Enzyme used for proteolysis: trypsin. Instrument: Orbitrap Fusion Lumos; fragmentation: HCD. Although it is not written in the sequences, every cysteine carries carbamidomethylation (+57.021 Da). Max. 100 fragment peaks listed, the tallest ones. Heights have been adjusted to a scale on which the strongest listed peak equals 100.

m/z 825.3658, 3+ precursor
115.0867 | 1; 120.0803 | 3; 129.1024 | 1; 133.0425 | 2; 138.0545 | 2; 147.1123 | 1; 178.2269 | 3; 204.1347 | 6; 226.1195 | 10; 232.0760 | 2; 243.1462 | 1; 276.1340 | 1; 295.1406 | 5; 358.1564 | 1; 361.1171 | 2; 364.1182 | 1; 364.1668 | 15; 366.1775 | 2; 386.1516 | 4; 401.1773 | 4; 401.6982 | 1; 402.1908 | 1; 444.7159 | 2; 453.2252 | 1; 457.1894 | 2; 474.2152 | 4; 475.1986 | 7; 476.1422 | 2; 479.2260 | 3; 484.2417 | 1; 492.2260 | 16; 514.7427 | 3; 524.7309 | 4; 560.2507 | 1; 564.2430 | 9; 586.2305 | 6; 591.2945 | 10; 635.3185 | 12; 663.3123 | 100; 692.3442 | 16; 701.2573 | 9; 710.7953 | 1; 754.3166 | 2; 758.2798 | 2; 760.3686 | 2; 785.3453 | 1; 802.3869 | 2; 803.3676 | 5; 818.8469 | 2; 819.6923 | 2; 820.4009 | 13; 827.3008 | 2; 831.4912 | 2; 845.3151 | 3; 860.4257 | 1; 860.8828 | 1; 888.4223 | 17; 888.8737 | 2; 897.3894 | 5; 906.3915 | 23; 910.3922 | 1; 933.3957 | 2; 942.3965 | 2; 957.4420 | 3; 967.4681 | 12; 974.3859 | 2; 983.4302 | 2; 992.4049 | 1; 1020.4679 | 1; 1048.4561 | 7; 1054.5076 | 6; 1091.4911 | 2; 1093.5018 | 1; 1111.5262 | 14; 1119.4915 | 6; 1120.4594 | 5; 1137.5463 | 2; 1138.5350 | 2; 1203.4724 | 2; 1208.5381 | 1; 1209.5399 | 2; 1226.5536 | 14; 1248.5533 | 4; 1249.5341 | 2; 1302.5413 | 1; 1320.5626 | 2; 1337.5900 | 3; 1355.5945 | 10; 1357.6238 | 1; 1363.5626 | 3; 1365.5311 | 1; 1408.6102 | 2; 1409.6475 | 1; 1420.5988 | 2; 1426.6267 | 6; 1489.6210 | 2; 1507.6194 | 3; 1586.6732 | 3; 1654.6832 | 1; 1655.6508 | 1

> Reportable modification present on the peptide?
Modifications to report: none.

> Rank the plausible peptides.
REDYVPQCAEDGSFQTVQCGK, 0.99

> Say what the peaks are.
147.1123 y1; 204.1347 y2; 364.1668 y3; 492.2260 y4; 591.2945 y5; 692.3442 y6; 820.4009 y7; 967.4681 y8; 484.2417 y8++; 1054.5076 y9; 1111.5262 y10; 1226.5536 y11; 1355.5945 y12; 1426.6267 y13; 1586.6732 y14; 906.3915 y16++; 401.1773 b3; 564.2430 b4; 663.3123 b5; 760.3686 b6; 888.4223 b7; 444.7159 b7++; 1048.4561 b8; 524.7309 b8++; 1119.4915 b9; 560.2507 b9++; 1363.5626 b11; 1420.5988 b12; 710.7953 b12++; 1507.6194 b13; 754.3166 b13++; 1654.6832 b14; 942.3965 b16++; 129.1024 y1-H2O; 474.2152 y4-H2O; 475.1986 y4-NH3; 802.3869 y7-H2O; 803.3676 y7-NH3; 401.6982 y7-H2O++; 402.1908 y7-NH3++; 1208.5381 y11-H2O; 1337.5900 y12-H2O; 1408.6102 y13-H2O; 897.3894 y16-H2O++; 1489.6210 b13-H2O; 818.8469 b14-H2O++; 933.3957 b16-H2O++; 983.4302 b17-NH3++; 635.3185 a5; 860.4257 a7; 1091.4911 a9; 819.6923 precursor-NH3+++; 226.1195 internal-PQ; 232.0760 internal-CA; 276.1340 internal-FQ; 361.1171 internal-CAE; 386.1516 internal-PQC; 457.1894 internal-PQCA; 586.2305 internal-PQCAE; 701.2573 internal-PQCAED; 120.0803 imm F; 133.0425 imm C(cam); 1209.5399 y11-H2O isotope